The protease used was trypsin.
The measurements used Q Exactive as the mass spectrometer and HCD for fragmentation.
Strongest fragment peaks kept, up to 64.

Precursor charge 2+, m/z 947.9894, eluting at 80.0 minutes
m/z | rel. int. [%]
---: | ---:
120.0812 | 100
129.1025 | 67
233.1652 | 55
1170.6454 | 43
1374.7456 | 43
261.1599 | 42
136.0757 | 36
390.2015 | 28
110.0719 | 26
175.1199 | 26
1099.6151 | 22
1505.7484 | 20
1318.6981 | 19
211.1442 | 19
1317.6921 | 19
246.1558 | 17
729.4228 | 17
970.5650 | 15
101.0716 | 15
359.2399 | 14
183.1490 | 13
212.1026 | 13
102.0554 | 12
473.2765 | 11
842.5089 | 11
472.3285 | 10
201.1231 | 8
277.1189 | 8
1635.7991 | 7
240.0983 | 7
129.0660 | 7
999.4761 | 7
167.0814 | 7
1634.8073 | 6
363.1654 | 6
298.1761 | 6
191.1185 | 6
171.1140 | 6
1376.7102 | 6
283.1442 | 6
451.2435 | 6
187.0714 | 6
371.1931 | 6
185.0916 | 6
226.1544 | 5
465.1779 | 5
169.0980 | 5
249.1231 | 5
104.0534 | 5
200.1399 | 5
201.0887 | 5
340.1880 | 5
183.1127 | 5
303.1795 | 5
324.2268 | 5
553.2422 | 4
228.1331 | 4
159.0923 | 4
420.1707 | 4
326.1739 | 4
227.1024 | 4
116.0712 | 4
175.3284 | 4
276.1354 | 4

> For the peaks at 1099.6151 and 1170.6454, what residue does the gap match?
With a residue mass of 71.0371, alanine (A) matches the gap of 71.0303.

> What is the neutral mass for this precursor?
1893.964 Da. Working: subtract the proton mass 1.00728 from the m/z, then multiply by 2.

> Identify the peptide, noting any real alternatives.
LFEMGFAEQLQEIIAR - 0.99

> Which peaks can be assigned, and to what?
{"101.0716": "Imm-Q", "102.0554": "Imm-E", "104.0534": "Imm-M", "120.0812": "Imm-F", "175.1199": "y1", "201.0887": "int(AE)", "233.1652": "a2", "246.1558": "y2", "249.1231": "int(FE-CO)", "261.1599": "b2", "276.1354": "int(GFA)", "277.1189": "int(FE)", "359.2399": "y3", "371.1931": "int(EQL)", "390.2015": "b3", "465.1779": "int(FEMG)", "472.3285": "y4", "729.4228": "y6", "842.5089": "y7", "970.5650": "y8", "1099.6151": "y9", "1170.6454": "y10", "1374.7456": "y12", "1634.8073": "y14", "1635.7991": "y14 isotope"}

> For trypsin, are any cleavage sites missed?
No, none.

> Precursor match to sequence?
theoretical_mz=947.9902; error=-0.9 ppm.

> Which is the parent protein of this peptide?
ATP-dependent RNA helicase DDX54 (DDX54, Q8TDD1), residues 252 to 267.

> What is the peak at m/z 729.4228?
Ion y6 is the peak at m/z 729.4228: the last 6 residues (QEIIAR), charge 1+.